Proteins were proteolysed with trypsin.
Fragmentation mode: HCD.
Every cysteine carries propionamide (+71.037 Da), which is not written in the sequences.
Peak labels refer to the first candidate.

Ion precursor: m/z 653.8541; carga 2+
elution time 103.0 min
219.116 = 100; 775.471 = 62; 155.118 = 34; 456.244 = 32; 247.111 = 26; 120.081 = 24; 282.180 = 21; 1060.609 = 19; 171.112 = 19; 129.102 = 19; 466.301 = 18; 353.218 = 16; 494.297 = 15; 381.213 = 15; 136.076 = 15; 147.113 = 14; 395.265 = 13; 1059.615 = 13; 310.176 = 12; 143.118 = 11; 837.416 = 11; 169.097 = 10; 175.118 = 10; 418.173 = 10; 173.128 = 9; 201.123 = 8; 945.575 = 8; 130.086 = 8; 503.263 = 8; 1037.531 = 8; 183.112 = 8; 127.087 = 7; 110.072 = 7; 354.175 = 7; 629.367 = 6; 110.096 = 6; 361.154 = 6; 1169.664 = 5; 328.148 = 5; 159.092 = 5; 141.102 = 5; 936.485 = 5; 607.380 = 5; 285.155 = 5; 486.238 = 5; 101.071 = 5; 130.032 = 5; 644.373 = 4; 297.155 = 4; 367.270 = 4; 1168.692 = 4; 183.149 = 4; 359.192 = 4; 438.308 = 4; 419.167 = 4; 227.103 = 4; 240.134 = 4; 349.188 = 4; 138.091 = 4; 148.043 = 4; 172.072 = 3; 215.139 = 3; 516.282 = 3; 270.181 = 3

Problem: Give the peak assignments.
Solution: 456.244 [y4+] | 120.081 [F immonium] | 171.112 [b2+] | 129.102 [y1-H2O+] | 353.218 [b4-H2O+] | 147.113 [y1+] | 143.118 [a2+] | 837.416 [y7+] | 130.086 [y1-NH3+] | 1037.531 [y9+] | 936.485 [y8+] | 359.192 [y3+] | 270.181 [b3+]

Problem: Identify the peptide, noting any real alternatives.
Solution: VAVTVFSFPPDK (99%)